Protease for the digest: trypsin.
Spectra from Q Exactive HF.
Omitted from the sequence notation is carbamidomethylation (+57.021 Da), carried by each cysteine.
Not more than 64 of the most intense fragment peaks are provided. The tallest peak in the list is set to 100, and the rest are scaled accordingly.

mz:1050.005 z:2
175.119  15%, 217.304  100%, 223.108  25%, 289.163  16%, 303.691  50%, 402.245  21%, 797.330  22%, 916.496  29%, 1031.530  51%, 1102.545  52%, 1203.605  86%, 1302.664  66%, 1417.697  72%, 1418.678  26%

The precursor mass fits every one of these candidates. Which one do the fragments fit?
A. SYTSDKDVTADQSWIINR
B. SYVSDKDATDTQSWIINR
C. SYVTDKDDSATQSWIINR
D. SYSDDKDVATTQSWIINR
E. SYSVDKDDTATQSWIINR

Candidate A, SYTSDKDVTADQSWIINR. Match counts for b and y ions: 10 for A, 4 for B, 4 for C, 4 for D and 4 for E.

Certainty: 99%
Fragment matches: 1203.61 = y10; 1417.70 = y12; 1302.66 = y11; 1102.55 = y9; 1031.53 = y8; 916.50 = y7; 223.11 = a2; 797.33 = b7; 402.25 = y3; 289.16 = y2; 175.12 = y1